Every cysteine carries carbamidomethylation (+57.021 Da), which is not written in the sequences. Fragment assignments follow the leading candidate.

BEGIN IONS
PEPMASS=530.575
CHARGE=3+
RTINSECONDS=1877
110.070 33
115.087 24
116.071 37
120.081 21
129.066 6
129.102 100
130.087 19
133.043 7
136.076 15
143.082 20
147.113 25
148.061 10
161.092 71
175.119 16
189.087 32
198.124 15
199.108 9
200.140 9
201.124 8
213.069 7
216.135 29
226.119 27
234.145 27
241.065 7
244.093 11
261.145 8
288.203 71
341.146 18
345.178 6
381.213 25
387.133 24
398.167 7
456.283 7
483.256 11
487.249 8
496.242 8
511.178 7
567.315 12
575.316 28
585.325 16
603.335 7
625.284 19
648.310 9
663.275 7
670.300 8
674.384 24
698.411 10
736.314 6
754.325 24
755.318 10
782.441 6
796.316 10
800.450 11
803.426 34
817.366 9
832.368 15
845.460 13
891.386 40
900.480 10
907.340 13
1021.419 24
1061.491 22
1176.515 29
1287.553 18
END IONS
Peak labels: y1-H2O (129.10), a2 (161.09), y7 (891.39), imm H (110.07), b2 (189.09), y2-H2O (216.14), y10 (1176.52), y2 (234.15), y3 (381.21), y1 (147.11), y6 (754.33), y9 (1061.49), imm F (120.08), y1-NH3 (130.09), y5 (625.28), y11-NH3 (1287.55), internal PQD (341.15), internal PQDGLH (648.31), y4 (496.24), internal HEED (511.18), internal PQDG (398.17), y6-H2O (736.31)
Candidate: TSPQDGLHEEDFSK, 99%
Theoretical neutral mass: 1588.7005 Da | Bond coverage: 10 of 13 | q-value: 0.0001

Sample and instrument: The sample under study is from Schistosoma mansoni. The study maps the proteins of the esophagus and gut of adult Schistosoma mansoni to find vaccine candidates targeted by protective immunity. Dissected esophageal fragments and male heads were compared by shotgun proteomics with the posterior third of the male body, used as a reference proteome for relative quantification. Sample details: material: esophageal fragment; time: adult, 45 days after mouse infection. Digestion was done with trypsin.